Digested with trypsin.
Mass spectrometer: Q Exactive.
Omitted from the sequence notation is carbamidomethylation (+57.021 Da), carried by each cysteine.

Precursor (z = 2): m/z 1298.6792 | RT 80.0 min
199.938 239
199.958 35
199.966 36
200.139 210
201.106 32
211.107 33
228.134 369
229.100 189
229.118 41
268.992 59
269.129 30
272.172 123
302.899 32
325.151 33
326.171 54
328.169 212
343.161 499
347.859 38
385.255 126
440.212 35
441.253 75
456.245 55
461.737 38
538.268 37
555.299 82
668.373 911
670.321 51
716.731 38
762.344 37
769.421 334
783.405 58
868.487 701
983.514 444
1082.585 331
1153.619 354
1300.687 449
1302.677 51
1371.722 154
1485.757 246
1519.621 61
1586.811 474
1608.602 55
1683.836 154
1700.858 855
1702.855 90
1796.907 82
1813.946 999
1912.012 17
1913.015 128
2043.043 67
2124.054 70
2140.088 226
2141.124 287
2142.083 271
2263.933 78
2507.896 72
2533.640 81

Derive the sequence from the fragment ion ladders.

The neutral mass is 2595.344 Da for the 2+ precursor at m/z 1298.6792.

y series, C-terminal end first, starting from the mass of water plus a proton (19.018):
y2 272.172: +253.154 = a gap, perhaps P + R
y3 385.255: +113.083 = L/I
y? 668.373: +283.118 = a gap, perhaps P + W
y? 769.421: +101.048 = T
y? 868.487: +99.066 = V
y? 983.514: +115.027 = D
y? 1082.585: +99.071 = V
y? 1153.619: +71.034 = A
y? 1300.687: +147.068 = F
y? 1371.722: +71.035 = A
y? 1485.757: +114.035 = N
y? 1586.811: +101.054 = T
y? 1700.858: +114.047 = N
y? 1813.946: +113.088 = L/I
y? 1913.015: +99.069 = V
y? 2141.124: +228.109 = a gap, perhaps D + L/I, or E + V, or M + P
Beyond the last y ion, up to the whole peptide (MH+): 455.23 = residues left unassigned

In the b series, reading runs from the N-terminus and begins at a proton (1.007):
b2 228.134: +227.127 = a gap, perhaps A + R, or L/I + N, or Q + V
b3 343.161: +115.027 = D
b4 456.245: +113.084 = L/I
b? 783.405: +327.160 = residues left unassigned

What the steps support is [227.127 Da]DL[228.109 Da]VLNTNAFAVDVT[283.118 Da]L[253.154 Da]; they leave the rest open. Mass does not tell L from I, so L stands for either.

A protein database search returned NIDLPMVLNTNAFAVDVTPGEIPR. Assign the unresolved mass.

NI weighs 227.127, for the gap of 227.127.
PM weighs 228.093, for the gap of 228.109.
PGE weighs 283.117, for the gap of 283.118.
PR weighs 253.154, for the gap of 253.154.
Calculated mass 2595.337 Da; observed 2595.344 Da.

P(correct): 99%
What each peak is:
* 200.14 = a2
* 201.11 = int PM-CO
* 211.11 = b2-NH3
* 228.13 = b2
* 229.10 = int PM
* 229.12 = int ID
* 272.17 = y2
* 325.15 = b3-H2O
* 326.17 = int DLP
* 328.17 = int PMV
* 343.16 = b3
* 385.26 = y3
* 441.25 = int LPMV
* 456.25 = b4
* 555.30 = int PMVLN
* 668.37 = y6
* 769.42 = y7
* 783.41 = b7
* 868.49 = y8
* 983.51 = y9
* 1082.59 = y10
* 1153.62 = y11
* 1300.69 = y12
* 1371.72 = y13
* 1485.76 = y14
* 1586.81 = y15
* 1683.84 = y16-NH3
* 1700.86 = y16
* 1796.91 = y17-NH3
* 1813.95 = y17
* 1913.02 = y18
* 2141.12 = y20